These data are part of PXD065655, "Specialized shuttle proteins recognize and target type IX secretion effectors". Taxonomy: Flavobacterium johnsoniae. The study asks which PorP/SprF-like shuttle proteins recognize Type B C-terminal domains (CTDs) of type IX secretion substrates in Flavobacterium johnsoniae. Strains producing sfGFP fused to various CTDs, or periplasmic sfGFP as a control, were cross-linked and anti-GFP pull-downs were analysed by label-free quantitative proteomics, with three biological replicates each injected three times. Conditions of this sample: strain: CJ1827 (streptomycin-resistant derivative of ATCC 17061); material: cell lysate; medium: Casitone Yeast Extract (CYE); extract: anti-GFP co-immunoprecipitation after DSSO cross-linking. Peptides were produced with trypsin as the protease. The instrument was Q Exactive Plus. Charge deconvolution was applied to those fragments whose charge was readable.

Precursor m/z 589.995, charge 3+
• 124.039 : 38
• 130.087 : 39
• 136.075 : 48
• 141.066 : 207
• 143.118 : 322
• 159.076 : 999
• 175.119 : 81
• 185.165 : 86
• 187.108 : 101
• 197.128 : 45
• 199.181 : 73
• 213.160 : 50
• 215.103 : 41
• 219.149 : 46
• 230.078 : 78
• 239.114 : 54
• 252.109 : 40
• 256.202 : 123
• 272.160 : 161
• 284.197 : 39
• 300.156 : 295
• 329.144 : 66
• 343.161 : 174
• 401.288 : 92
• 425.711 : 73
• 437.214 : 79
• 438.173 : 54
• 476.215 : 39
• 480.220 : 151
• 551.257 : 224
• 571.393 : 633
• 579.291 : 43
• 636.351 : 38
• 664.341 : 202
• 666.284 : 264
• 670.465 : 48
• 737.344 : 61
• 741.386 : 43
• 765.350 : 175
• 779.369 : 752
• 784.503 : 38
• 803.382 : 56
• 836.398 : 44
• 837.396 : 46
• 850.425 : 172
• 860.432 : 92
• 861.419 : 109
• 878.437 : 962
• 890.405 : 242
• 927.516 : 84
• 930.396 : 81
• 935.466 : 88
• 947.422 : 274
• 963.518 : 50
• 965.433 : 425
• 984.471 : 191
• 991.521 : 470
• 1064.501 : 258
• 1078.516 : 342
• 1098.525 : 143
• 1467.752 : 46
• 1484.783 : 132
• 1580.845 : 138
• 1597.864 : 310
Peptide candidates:
#1 (+57.02)-ILDRGEAGDNVGLLLR, probability 65%
#2 ILD(+57.02)RGEAGDNVGLLLR, probability 5%
#3 ILDRGE(+57.02)AGDNVGLLLR, probability 5%
Neutral mass: 1766.963 Da
Assignments (top candidate): a1 (143.118), y1 (175.119), a2 (256.202), b2 (284.197), internal DNV (329.144), y3 (401.288), y5 (571.393), y6 (670.465), b6 (741.386), y7 (784.503), b9 (984.471), b10 (1098.525), y14-17 (1467.752), y14 (1484.783), y15-17 (1580.845), y15 (1597.864)